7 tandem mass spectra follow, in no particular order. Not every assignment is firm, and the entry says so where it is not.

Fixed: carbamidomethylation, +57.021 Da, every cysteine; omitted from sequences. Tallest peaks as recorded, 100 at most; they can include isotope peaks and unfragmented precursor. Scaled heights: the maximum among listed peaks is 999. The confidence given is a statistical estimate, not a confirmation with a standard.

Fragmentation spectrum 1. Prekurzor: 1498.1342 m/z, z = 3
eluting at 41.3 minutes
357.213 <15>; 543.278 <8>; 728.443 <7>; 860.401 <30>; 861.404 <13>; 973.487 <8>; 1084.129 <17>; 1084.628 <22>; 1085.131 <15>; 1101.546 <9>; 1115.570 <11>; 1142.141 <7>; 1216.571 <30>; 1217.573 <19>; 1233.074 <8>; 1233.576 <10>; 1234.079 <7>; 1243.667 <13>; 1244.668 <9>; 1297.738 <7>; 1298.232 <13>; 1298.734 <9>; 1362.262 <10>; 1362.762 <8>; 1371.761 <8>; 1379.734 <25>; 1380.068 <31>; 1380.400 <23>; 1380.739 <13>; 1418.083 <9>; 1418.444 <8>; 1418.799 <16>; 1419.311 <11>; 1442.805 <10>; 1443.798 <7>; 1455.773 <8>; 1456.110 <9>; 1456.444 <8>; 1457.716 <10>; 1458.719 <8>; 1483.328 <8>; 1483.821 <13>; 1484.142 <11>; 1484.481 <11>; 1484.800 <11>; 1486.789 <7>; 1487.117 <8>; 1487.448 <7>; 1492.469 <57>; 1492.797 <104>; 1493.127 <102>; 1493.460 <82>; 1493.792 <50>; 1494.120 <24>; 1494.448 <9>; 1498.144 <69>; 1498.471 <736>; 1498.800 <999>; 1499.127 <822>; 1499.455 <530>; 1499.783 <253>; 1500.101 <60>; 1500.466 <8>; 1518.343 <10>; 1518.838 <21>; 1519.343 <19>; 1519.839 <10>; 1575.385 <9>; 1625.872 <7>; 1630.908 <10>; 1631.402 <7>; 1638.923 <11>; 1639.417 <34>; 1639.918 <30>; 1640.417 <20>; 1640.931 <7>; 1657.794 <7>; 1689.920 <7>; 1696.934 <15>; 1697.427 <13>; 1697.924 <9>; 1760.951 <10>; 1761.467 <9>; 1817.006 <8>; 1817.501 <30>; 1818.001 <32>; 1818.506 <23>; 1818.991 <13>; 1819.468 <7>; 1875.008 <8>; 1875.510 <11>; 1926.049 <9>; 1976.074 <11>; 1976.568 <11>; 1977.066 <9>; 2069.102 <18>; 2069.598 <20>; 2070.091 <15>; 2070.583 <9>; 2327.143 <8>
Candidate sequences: {"KLDGETTDLQDQIAELQAQIDELKLQLAKKEEELQGALAR": 0.99}
Modified residues: none | Monoisotopic mass: 4491.3708 Da | Bond coverage: 15 of 39 | Organism: Homo sapiens
Fragment ions: [(357.21, "b3"), (543.28, "b5"), (728.44, "y7"), (860.40, "b8"), (861.40, "b8 13C"), (973.49, "b9"), (1084.13, "y19++"), (1084.63, "y19++ 13C"), (1085.13, "y19++ 13C2"), (1101.55, "b10"), (1115.57, "y10"), (1216.57, "b11"), (1217.57, "b11 13C"), (1243.67, "y11"), (1244.67, "y11 13C"), (1297.74, "y23++"), (1298.23, "y23++ 13C"), (1298.73, "y23++ 13C2"), (1371.76, "y12"), (1442.81, "y13"), (1443.80, "y13 13C"), (1457.72, "b13"), (1458.72, "b13 13C"), (1492.47, "p-NH3+++"), (1492.80, "p-NH3+++ 13C"), (1493.13, "p-NH3+++ 13C2"), (1493.46, "p-NH3+++ 13C3"), (1498.14, "p+++"), (1518.34, "y27++"), (1518.84, "y27++ 13C"), (1519.34, "y27++ 13C2"), (1519.84, "y27++ 13C3"), (1638.92, "y29++"), (1639.42, "y29++ 13C"), (1639.92, "y29++ 13C2"), (1640.42, "y29++ 13C3"), (1657.79, "b15"), (1817.01, "y32++"), (1817.50, "y32++ 13C"), (1818.00, "y32++ 13C2"), (1818.51, "y32++ 13C3")]

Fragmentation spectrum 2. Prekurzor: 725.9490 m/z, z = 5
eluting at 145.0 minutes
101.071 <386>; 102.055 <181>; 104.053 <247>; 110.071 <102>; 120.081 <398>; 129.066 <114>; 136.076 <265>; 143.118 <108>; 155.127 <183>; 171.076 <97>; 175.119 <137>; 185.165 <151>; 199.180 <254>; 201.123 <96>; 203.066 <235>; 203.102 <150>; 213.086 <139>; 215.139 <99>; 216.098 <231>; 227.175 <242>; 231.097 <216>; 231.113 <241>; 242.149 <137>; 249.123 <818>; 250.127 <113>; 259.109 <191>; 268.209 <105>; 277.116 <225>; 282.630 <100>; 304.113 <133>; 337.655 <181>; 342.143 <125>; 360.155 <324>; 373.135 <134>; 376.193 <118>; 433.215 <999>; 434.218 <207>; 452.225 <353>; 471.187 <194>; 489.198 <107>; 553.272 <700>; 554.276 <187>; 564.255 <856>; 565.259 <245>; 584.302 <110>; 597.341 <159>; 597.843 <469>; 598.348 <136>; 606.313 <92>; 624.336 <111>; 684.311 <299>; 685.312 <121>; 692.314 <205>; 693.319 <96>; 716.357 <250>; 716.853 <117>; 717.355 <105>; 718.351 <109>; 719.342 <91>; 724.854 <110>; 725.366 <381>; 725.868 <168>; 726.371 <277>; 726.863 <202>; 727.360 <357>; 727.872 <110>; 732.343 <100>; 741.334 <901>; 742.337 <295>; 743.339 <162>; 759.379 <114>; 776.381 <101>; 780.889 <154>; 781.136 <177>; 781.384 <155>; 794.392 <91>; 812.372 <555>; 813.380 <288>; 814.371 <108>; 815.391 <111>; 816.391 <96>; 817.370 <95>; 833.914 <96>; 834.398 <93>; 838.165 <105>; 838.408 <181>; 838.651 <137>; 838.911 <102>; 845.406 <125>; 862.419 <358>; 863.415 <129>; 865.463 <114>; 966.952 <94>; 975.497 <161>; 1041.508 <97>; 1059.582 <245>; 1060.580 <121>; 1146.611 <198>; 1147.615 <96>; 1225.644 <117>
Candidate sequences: {"EFTESQLQEGKHVIGLQMGSN[+0.9840]RGASQAGMTGYGR": 0.25, "EFTESQLQEGKHVIGLQ[+0.9840]MGSNRGASQAGMTGYGR": 0.20, "EFTESQLQ[+0.9840]EGKHVIGLQMGSNRGASQAGMTGYGR": 0.15, "EFTESQLQEGKHVIGLQMGSNRGASQAGMTGYGR selected as M+1": 0.15}
Fragment ions, taking the likeliest candidate: [(101.07, "imm Q"), (102.06, "a1"), (104.05, "imm M"), (110.07, "imm H"), (120.08, "imm F"), (136.08, "imm Y"), (175.12, "y1"), (216.10, "internal GAS"), (249.12, "a2"), (250.13, "a2 13C"), (259.11, "b2-H2O"), (277.12, "b2"), (360.16, "b3-H2O"), (452.23, "y4"), (489.20, "b4-H2O"), (553.27, "y5"), (554.28, "y5 13C"), (684.31, "y6"), (685.31, "y6 13C"), (741.33, "y7"), (742.34, "y7 13C"), (743.34, "y7 13C2"), (812.37, "y8"), (813.38, "y8 13C"), (817.37, "b7-H2O"), (833.91, "b15-NH3++"), (845.41, "y25+++")]

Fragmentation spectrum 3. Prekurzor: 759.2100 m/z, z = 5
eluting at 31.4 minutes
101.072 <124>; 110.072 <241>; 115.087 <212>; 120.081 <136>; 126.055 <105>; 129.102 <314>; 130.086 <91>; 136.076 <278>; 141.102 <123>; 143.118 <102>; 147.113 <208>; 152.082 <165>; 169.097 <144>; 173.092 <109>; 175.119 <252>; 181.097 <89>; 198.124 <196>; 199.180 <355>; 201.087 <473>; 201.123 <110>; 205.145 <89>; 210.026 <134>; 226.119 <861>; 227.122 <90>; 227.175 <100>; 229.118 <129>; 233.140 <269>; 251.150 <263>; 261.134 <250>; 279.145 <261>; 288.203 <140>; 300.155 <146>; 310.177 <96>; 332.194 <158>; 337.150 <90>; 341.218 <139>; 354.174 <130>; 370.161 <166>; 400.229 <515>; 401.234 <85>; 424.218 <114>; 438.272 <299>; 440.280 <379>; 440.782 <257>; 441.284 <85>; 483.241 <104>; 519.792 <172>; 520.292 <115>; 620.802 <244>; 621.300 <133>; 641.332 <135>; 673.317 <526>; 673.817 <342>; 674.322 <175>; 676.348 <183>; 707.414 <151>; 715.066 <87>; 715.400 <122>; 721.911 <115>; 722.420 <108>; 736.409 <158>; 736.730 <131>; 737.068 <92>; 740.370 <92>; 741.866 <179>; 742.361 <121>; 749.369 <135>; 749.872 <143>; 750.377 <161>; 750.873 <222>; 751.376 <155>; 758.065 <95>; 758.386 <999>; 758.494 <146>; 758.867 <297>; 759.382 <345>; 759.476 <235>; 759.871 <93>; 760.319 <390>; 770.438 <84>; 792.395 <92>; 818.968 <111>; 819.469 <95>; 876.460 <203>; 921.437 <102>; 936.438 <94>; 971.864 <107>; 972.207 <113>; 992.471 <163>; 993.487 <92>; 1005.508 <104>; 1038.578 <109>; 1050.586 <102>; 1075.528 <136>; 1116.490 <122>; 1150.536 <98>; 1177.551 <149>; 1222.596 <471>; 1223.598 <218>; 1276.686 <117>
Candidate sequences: {"AEVEPQPQPEPTPVREEIKPPPPPLPPHPATPPPK selected as M+1": 0.90}
Modified residues: none | Monoisotopic mass: 3790.0094 Da | Bond coverage: 10 of 34 | Organism: Homo sapiens
Fragment ions: [(101.07, "imm Q"), (110.07, "imm H"), (129.10, "y1-H2O"), (130.09, "y1-NH3"), (147.11, "y1"), (173.09, "a2"), (201.09, "b2"), (300.16, "b3"), (341.22, "y3"), (438.27, "y4"), (519.79, "y10++"), (520.29, "y10++ 13C"), (707.41, "y7"), (721.91, "y14++"), (722.42, "y14++ 13C"), (770.44, "y15++"), (818.97, "y16++"), (819.47, "y16++ 13C"), (1005.51, "b18-NH3++"), (1038.58, "y10")]

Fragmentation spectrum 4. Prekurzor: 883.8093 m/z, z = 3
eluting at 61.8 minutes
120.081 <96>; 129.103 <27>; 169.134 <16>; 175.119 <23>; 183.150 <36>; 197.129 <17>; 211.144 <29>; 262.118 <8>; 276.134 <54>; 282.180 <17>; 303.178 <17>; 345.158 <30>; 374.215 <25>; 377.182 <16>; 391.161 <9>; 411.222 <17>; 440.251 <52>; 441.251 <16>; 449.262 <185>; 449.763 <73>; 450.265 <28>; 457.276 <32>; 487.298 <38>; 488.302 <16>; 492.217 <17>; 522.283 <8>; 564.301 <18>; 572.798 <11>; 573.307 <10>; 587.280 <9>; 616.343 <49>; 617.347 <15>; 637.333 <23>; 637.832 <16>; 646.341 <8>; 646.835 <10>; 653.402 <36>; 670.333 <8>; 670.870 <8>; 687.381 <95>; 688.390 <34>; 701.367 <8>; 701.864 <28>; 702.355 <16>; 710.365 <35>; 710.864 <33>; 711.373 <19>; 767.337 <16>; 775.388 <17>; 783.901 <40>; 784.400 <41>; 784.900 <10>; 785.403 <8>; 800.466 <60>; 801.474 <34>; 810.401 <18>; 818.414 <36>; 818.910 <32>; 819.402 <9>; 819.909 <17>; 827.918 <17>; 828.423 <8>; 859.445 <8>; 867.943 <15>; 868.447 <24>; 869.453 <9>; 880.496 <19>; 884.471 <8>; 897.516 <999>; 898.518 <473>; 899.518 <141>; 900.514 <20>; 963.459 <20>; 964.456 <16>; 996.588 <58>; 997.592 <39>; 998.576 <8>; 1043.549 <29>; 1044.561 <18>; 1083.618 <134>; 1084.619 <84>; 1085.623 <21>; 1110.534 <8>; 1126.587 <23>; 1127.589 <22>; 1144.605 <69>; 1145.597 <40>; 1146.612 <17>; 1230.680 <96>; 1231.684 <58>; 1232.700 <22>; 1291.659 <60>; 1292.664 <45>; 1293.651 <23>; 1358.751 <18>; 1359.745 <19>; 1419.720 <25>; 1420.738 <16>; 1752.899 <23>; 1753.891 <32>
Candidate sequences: {"KTLNPVFNETFQFSVPLAELAQR": 0.99}
Modified residues: none | Monoisotopic mass: 2648.3962 Da | Bond coverage: 17 of 22 | Organism: Homo sapiens
Fragment ions: [(120.08, "imm F"), (169.13, "internal PV-CO"), (175.12, "y1"), (183.15, "internal PL-CO"), (197.13, "internal PV"), (211.14, "internal PL"), (262.12, "internal FN"), (276.13, "internal FQ"), (282.18, "internal PLA"), (303.18, "y2"), (374.22, "y3"), (377.18, "internal TFQ"), (391.16, "internal FNE"), (411.22, "internal PLAE"), (440.25, "b4-NH3"), (441.25, "b4-NH3 13C"), (449.26, "y8++"), (449.76, "y8++ 13C"), (450.27, "y8++ 13C2"), (457.28, "b4"), (487.30, "y4"), (488.30, "y4 13C"), (522.28, "b9++"), (572.80, "b10++"), (587.28, "internal PVFNE"), (616.34, "y5"), (617.35, "y5 13C"), (637.33, "b11-H2O++"), (637.83, "b11-H2O++ 13C"), (646.34, "b11++"), (653.40, "b6"), (670.87, "y12-H2O++"), (687.38, "y6"), (688.39, "y6 13C"), (701.37, "b12-H2O++"), (701.86, "b12-NH3++"), (710.37, "b12++"), (710.86, "b12++ 13C"), (775.39, "b13-NH3++"), (783.90, "b13++"), (784.40, "b13++ 13C"), (784.90, "b13++ 13C2"), (785.40, "b13++ 13C3"), (800.47, "b7"), (801.47, "b7 13C"), (818.41, "b14-H2O++"), (818.91, "b14-H2O++ 13C"), (859.45, "y15-H2O++"), (867.94, "b15-H2O++"), (868.45, "y15++"), (880.50, "y8-NH3"), (897.52, "y8"), (898.52, "y8 13C"), (899.52, "y8 13C2"), (900.51, "y8 13C3"), (996.59, "y9"), (997.59, "y9 13C"), (1043.55, "b9"), (1044.56, "b9 13C"), (1083.62, "y10"), (1084.62, "y10 13C"), (1085.62, "y10 13C2"), (1126.59, "b10-H2O"), (1127.59, "b10-H2O 13C"), (1144.61, "b10"), (1230.68, "y11"), (1231.68, "y11 13C"), (1291.66, "b11"), (1292.66, "b11 13C"), (1358.75, "y12"), (1359.75, "y12 13C"), (1419.72, "b12"), (1752.90, "b15"), (1753.89, "b15 13C")]

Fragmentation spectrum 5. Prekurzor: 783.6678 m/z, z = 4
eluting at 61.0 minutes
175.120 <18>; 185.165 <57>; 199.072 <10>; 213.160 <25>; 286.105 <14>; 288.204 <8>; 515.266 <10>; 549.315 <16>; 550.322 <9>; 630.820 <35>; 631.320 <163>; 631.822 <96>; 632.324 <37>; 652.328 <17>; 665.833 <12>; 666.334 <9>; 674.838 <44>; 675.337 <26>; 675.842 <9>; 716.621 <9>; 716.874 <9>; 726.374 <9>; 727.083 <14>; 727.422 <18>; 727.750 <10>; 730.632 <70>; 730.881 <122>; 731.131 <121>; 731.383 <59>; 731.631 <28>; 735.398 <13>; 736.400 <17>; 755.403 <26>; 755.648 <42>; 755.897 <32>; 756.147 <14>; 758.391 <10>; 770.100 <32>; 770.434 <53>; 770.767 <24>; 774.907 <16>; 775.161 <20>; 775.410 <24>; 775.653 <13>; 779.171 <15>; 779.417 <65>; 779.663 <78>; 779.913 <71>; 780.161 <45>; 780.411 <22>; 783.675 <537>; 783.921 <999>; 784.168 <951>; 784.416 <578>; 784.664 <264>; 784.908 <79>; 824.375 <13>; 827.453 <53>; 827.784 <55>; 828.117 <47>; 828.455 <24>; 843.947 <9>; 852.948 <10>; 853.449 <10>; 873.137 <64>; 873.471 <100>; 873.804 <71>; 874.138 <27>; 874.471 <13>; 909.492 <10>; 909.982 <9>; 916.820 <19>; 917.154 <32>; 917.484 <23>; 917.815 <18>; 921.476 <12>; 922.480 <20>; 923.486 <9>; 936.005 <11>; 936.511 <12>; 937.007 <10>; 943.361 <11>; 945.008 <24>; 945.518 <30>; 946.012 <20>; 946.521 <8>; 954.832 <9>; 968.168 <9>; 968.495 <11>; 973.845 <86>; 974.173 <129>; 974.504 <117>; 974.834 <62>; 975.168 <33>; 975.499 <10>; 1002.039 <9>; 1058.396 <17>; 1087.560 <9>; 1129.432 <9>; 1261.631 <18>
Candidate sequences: {"LVGNMHGDETVSRQVLIYLARELAAGYR": 0.90}
Modified residues: none | Monoisotopic mass: 3130.6346 Da | Bond coverage: 10 of 27 | Organism: Homo sapiens
Fragment ions: [(175.12, "y1"), (185.17, "a2"), (213.16, "b2"), (515.27, "b5"), (652.33, "b6"), (727.08, "y19+++"), (727.42, "y19+++ 13C"), (727.75, "y19+++ 13C2"), (730.63, "y26++++"), (730.88, "y26++++ 13C"), (731.13, "y26++++ 13C2"), (731.38, "y26++++ 13C3"), (755.40, "y27++++"), (755.65, "y27++++ 13C"), (755.90, "y27++++ 13C2"), (756.15, "y27++++ 13C3"), (770.10, "y20+++"), (770.43, "y20+++ 13C"), (770.77, "y20+++ 13C2"), (779.17, "p-H2O++++"), (779.42, "y7"), (824.38, "b8"), (827.45, "y22+++"), (827.78, "y22+++ 13C"), (828.12, "y22+++ 13C2"), (828.46, "y22+++ 13C3"), (873.14, "y23+++"), (873.47, "y23+++ 13C"), (873.80, "y23+++ 13C2"), (874.14, "y23+++ 13C3"), (916.82, "y24+++"), (917.15, "y24+++ 13C"), (917.48, "y24+++ 13C2"), (917.82, "y24+++ 13C3"), (954.83, "y25+++"), (973.85, "y26+++"), (974.17, "y26+++ 13C"), (974.50, "y26+++ 13C2"), (974.83, "y26+++ 13C3")]

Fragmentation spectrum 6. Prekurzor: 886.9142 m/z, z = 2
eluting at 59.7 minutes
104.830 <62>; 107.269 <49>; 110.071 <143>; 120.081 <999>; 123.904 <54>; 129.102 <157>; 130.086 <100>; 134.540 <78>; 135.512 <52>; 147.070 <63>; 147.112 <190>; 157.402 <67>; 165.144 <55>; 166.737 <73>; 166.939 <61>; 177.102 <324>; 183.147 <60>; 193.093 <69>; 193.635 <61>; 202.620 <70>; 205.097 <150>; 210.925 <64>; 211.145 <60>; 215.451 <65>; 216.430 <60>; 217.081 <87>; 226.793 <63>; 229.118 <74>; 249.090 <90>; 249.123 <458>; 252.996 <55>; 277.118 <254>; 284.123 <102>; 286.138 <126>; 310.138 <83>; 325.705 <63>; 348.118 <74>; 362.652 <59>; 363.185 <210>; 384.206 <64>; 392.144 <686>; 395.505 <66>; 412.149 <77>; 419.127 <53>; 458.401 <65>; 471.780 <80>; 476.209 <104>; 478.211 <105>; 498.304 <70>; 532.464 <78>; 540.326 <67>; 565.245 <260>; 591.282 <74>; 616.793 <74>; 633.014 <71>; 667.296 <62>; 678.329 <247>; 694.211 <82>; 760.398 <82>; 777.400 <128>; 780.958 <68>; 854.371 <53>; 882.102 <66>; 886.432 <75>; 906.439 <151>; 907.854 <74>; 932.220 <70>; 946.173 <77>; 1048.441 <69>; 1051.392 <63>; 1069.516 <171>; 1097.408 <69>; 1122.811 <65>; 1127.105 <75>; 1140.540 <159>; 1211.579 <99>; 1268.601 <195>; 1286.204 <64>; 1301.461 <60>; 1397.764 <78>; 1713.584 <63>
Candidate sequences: {"FQ[+0.9840]DLGAAYEVLSDSEK": 0.99}
Modified residues: deamidation on Q2 | Monoisotopic mass: 1771.8152 Da | Bond coverage: 12 of 15 | Organism: Homo sapiens
Fragment ions: [(120.08, "imm F"), (129.10, "y1-H2O"), (130.09, "y1-NH3"), (147.11, "y1"), (217.08, "internal SE"), (229.12, "internal DL"), (249.12, "a2"), (277.12, "b2"), (286.14, "internal DLG"), (363.19, "y3"), (392.14, "b3"), (478.21, "y4"), (565.25, "y5"), (678.33, "y6"), (777.40, "y7"), (906.44, "y8"), (1140.54, "y10"), (1211.58, "y11"), (1268.60, "y12")]

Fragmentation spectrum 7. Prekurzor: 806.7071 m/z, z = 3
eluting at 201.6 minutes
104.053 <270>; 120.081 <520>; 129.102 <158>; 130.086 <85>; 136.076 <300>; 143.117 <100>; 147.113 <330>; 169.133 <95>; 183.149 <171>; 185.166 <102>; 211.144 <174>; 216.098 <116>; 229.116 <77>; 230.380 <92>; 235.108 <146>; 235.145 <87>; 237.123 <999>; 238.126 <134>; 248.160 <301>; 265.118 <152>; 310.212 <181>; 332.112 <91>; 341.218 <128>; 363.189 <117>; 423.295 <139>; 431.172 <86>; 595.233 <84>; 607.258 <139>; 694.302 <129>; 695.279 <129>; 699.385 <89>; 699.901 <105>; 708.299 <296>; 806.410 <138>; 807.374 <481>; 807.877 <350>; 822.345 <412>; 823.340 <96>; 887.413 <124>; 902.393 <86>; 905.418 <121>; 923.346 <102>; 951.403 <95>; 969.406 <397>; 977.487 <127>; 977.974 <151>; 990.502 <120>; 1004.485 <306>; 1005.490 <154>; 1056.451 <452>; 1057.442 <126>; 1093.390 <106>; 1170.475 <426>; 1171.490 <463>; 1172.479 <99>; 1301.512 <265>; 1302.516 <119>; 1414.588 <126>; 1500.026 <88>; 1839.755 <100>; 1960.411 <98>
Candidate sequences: {"TYN[+0.9840]TDVPLVLMNSFNTDEDTK": 0.99}
Modified residues: deamidation on N3 | Monoisotopic mass: 2417.0944 Da | Bond coverage: 14 of 20 | Organism: Homo sapiens
Fragment ions: [(104.05, "imm M"), (120.08, "imm F"), (129.10, "y1-H2O"), (130.09, "y1-NH3"), (136.08, "imm Y"), (147.11, "y1"), (183.15, "internal PL-CO"), (211.14, "internal PL"), (216.10, "internal NT"), (235.11, "internal SF"), (237.12, "a2"), (238.13, "a2 13C"), (248.16, "y2"), (265.12, "b2"), (310.21, "internal VPL"), (363.19, "y3"), (423.30, "internal PLVL"), (431.17, "internal N[+0.9840]TDV"), (607.26, "y5"), (695.28, "b6"), (708.30, "y6"), (822.35, "y7"), (887.41, "b8-H2O"), (905.42, "b8"), (951.40, "y8-H2O"), (969.41, "y8"), (1004.49, "b9"), (1005.49, "b9 13C"), (1056.45, "y9"), (1170.48, "y10"), (1301.51, "y11"), (1302.52, "y11 13C"), (1414.59, "y12")]

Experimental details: The biological material was derived from Homo sapiens. Protein digestion was performed with trypsin. The fragments were produced by HCD.